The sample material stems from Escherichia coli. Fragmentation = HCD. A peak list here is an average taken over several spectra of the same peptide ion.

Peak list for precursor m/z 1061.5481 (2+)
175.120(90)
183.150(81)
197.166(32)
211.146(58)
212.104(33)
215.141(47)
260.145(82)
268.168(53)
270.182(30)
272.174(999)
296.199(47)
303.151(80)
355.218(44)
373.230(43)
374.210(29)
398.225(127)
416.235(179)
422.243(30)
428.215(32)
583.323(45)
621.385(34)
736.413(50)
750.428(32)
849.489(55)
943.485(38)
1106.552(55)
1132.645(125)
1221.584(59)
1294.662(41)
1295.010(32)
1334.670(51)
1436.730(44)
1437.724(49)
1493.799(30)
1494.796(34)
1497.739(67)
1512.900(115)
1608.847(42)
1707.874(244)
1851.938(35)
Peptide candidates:
* [Acetyl]-MKLPIYLDYSATTPVDPR 98%
Calculated monoisotopic mass: 2121.0816 Da
Source protein: Cysteine desulfurase IscS (iscS, P0A6B7)
Protein positions: 1-18
Protein's organism: Escherichia coli
Stretches of unproven order: M1-L3, P4-I5, S10-T13, P14-D16
Labelled peaks: y1 at 175.12, y2 at 272.17, y5 at 583.32, y9 at 943.49, y10 at 1106.55, y11 at 1221.58, y12 at 1334.67, y13 at 1497.74, y15 at 1707.87, internal LP-CO at 183.15, internal LP at 211.15, internal PIY at 374.21